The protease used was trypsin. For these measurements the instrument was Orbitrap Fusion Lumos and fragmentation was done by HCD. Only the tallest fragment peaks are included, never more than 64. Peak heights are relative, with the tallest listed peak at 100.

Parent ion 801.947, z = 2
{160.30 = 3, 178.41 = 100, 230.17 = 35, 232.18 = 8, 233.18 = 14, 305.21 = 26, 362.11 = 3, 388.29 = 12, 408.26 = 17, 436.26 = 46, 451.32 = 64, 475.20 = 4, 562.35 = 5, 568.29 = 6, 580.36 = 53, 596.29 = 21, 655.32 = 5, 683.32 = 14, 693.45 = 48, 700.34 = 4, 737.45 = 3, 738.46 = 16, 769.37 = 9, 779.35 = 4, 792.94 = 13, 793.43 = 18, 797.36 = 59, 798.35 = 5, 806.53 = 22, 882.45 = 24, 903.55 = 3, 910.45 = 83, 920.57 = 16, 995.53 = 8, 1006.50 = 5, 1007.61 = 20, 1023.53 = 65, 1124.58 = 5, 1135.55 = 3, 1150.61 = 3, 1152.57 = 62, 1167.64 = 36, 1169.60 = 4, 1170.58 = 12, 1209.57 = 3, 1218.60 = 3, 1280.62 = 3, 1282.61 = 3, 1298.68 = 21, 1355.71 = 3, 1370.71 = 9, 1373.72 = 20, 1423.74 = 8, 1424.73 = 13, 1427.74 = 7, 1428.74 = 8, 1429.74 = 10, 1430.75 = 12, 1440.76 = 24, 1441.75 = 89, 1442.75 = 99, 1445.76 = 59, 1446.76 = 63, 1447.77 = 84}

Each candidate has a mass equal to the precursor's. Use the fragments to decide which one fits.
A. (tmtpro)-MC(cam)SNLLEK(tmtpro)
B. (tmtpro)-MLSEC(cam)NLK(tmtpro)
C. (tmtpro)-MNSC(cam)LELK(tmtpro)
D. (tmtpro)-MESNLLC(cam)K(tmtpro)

The answer is A, (tmtpro)-MC(cam)SNLLEK(tmtpro). b and y ions matched in the spectrum: 14 for A, 4 for B, 8 for C and 4 for D.

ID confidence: 0.99
Matched peaks:
305.21	tag ion
362.11	int. C(cam)SN
408.26	a1
436.26	b1
451.32	y1
475.20	int. C(cam)SNL
562.35	y2-18
568.29	a2
580.36	y2
596.29	b2
655.32	a3
683.32	b3
693.45	y3
769.37	a4
779.35	b4-18
792.94	precursor-18^2
793.43	precursor-17^2
797.36	b4
806.53	y4
882.45	a5
903.55	y5-17
910.45	b5
920.57	y5
995.53	a6
1006.50	b6-17
1007.61	y6
1023.53	b6
1124.58	a7
1135.55	b7-17
1150.61	y7-17
1152.57	b7
1167.64	y7